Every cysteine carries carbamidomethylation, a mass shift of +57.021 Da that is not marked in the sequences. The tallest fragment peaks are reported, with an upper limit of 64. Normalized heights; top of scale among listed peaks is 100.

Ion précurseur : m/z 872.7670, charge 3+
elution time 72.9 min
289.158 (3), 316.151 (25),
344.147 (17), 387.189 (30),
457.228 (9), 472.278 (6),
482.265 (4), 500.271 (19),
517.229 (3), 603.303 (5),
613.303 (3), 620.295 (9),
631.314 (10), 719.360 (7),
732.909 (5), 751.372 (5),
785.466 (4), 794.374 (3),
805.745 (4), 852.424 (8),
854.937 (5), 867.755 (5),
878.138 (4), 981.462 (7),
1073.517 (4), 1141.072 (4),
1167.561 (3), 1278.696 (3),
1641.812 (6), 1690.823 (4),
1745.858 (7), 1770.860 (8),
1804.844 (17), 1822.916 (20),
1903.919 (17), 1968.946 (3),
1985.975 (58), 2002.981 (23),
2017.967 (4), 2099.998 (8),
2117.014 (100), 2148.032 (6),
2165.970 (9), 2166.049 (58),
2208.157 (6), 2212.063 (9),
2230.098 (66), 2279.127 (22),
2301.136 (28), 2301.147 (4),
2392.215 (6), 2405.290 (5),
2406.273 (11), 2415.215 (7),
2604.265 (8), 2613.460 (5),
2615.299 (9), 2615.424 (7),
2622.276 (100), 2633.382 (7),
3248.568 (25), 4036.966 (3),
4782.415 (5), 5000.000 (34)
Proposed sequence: SDLALMYNDESVLENHHLAVAFK (tentative); else SDLAIMYNDESVLENHHLAVAFK (tentative)
The I/L forms fit the peaks equally well.
Measured neutral mass: 2615.279 Da
Peak annotations (first sequence): 316.151 (b3); 387.189 (b4); 472.278 (a5); 482.265 (b5-H2O); 500.271 (b5); 613.303 (b6-H2O); 631.314 (b6); 732.909 (y13(2+)); 785.466 (y7); 794.374 (b7); 854.937 (y15(2+)); 1278.696 (y11); 1822.916 (y16); 1968.946 (y17-NH3); 1985.975 (y17); 2099.998 (y18-NH3); 2117.014 (y18); 2230.098 (y19); 2301.136 (y20)

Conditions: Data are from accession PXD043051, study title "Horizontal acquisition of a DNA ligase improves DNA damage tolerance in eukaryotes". The origin of the sample is Adineta vaga. Sample conditions: material: whole animal soluble protein extract. The sample was digested using trypsin. The mass spectrometer used for acquisition was timsTOF Pro.